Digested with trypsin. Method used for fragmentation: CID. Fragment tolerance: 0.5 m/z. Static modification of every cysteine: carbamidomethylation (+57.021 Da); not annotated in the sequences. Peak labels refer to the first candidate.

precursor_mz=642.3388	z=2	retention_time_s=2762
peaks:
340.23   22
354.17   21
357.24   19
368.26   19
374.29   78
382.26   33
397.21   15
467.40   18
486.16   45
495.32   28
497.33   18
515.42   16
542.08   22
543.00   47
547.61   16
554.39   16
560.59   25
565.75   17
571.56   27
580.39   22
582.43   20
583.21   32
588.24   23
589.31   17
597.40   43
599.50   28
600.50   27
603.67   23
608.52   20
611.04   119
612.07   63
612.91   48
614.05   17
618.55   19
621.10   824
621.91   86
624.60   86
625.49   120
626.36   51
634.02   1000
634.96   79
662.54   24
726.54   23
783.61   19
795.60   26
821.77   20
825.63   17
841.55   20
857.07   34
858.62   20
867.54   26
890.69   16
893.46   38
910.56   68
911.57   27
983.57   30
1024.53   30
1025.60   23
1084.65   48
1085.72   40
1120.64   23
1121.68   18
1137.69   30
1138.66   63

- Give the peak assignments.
  374.29 is y3 +NLK, 858.62 is y7, 1084.65 is y9 +PE, 543.00 is y9 2+, 795.60 is b6, 910.56 is b7 +D, 1024.53 is b8 +N, 1137.69 is b9 +L, 841.55 is y7-NH3, 893.46 is b7-NH3, 1120.64 is b9-NH3, 911.57 is b7 iso1, 1025.60 is b8 iso1, 1085.72 is y9 iso1, 1121.68 is b9-NH3 iso1

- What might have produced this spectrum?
  (+43.01)-RPEQLQDNLK
How sure: 85%
Also possible: none in contention

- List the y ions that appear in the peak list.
  y3, y7 and y9.

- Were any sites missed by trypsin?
  Zero.

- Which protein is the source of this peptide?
  Uncharacterized oxidoreductase YccK (yccK, P46905), residues 282 to 291.